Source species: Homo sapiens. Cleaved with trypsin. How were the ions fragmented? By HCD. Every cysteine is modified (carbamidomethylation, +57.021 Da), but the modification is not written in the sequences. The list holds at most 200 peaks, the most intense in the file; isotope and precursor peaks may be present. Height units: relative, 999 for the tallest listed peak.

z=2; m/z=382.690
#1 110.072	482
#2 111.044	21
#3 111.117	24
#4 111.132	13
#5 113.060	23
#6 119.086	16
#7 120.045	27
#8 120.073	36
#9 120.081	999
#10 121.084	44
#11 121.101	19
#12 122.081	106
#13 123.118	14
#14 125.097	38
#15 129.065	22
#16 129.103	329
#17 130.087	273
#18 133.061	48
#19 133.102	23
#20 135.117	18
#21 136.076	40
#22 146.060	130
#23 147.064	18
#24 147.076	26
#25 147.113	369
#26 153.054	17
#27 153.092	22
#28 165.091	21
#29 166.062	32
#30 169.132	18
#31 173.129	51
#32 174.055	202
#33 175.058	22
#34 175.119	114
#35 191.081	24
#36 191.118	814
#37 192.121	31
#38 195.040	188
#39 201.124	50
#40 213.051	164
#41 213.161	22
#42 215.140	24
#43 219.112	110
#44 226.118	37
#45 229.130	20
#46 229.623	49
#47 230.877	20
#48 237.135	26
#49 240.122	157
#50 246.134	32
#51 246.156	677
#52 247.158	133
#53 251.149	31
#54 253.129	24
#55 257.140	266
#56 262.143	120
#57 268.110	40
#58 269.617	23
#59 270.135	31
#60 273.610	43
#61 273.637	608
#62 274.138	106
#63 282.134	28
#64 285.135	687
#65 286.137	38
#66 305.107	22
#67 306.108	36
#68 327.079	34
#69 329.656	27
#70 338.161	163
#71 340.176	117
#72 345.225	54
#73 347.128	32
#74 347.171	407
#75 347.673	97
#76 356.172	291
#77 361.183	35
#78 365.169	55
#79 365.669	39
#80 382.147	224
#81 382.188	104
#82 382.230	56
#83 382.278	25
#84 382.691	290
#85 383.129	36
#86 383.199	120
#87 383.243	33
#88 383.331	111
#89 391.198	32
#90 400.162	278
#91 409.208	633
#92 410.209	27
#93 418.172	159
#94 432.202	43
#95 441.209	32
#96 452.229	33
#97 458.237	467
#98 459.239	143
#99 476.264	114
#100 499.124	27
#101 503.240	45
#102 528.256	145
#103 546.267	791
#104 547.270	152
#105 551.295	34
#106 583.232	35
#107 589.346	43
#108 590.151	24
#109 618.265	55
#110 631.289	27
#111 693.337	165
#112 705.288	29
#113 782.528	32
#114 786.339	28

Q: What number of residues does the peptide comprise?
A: Residue count: 6.

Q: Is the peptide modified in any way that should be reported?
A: No modifications to list.

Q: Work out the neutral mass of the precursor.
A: 763.365 Da, which is the difference m/z − 1.00728 multiplied by 2.

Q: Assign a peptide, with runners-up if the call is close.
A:
  AFHFDK [probable, 95%]

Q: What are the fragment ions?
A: imm H 110.07; imm F 120.08; imm F+i 121.08; y1-18 129.10; y1-17 130.09; y1 147.11; a2 191.12; a2+i 192.12; b2 219.11; internal-FH-28 257.14; y2 262.14; y4^2 273.64; y4^2+i 274.14; internal-FH 285.14; internal-FH+i 286.14; b3-18 338.16; y5^2 347.17; y5^2+i 347.67; b3 356.17; prec^2 382.69; y3-18 391.20; internal-HFD 400.16; y3 409.21; y3+i 410.21; internal-FHF 432.20; b4 503.24; y4-18 528.26; y4 546.27; y4+i 547.27; b5 618.27; y5 693.34